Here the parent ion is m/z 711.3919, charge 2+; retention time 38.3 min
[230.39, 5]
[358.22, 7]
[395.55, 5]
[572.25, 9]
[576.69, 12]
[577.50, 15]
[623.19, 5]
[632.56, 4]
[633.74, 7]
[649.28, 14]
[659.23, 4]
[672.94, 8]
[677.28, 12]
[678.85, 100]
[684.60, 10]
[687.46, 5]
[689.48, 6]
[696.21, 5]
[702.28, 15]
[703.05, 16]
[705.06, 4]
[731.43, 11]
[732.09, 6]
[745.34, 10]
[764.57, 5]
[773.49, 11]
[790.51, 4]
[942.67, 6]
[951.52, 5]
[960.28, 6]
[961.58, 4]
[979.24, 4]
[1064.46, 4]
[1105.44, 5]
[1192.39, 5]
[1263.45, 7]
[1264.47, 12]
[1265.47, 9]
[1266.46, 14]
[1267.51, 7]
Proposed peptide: (+229.16)-SGSSEISTVIGR
Match probability: 90%
PTMs: a TMT 6/10/11-plex tag on the N-terminus; Chemical formula: C56[13C]4H105N16[15N]O22; Calculated mass: 1420.7725 Da; Precursor error: -2.3 ppm; Bonds covered: 4 of 11; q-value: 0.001; Protein's organism: Mus musculus; Order not shown by the fragments: G2-S3, S4-E5, S7-R12
Peaks accounted for: {"y6": 632.56, "y7": 745.34, "y9": 961.58, "y11": 1105.44, "b5": 677.28, "b6": 790.51, "b5-H2O": 659.23, "a5": 649.28, "precursor-H2O++": 702.28}

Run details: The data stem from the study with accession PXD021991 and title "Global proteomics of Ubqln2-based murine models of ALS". The study's record names Homo sapiens and Mus musculus. Urea lysis, reduction/alkylation, methanol-chloroform precipitation, LysC/trypsin digestion, TMT10-plex labelling, basic-pH reversed-phase fractionation (12 fractions), nanoLC C18 with SPS-MS3 on an Orbitrap Fusion. Sample conditions: material: hippocampus; tmt channels: Ubqln2 knockout and wild type littermates mixed; method: TMT10-plex SPS-MS3, Orbitrap Fusion; fraction: 1. The protease used was trypsin. MS2 fragmentation method: CID. Fragment tolerance: 0.5 m/z.